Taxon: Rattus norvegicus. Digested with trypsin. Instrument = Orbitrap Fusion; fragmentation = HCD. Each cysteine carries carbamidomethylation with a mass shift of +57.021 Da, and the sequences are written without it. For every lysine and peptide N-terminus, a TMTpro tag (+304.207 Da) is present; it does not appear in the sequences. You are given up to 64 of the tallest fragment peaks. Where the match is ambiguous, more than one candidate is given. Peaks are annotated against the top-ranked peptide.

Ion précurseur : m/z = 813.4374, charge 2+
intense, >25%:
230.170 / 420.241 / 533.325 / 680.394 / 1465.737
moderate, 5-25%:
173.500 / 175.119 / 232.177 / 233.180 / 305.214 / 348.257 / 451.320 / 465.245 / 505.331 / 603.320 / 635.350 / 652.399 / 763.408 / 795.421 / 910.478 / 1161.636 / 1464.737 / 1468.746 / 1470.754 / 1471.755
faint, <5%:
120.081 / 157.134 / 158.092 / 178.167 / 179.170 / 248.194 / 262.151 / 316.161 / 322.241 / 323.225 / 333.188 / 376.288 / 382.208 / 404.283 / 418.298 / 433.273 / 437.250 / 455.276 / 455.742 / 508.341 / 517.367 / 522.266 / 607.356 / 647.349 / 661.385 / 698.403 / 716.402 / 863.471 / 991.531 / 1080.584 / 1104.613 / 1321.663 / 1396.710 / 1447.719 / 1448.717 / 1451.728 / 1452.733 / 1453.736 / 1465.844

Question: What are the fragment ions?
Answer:
175.12	y1 +R
262.15	y2 +S
333.19	y3 +A
603.32	y6 +GNV
716.40	y7 +L
863.47	y8 +F
991.53	y9 +Q
1104.61	y10 +L
1161.64	y11 +G
465.25	b1 +C
522.27	b2 +G
635.35	b3 +L
763.41	b4 +Q
910.48	b5 +F
1080.58	b7 +LG
158.09	y1-NH3
316.16	y3-NH3
437.25	a1
607.36	a3
120.08	imm F
305.21	tag ion

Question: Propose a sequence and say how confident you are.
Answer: {"CGLQFLGNVASR": 0.99}

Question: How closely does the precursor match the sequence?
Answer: The m/z should be 813.4413 in theory, so the error is -4.8 ppm.

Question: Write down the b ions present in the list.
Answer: b1, b2, b3, b4, b5 and b7.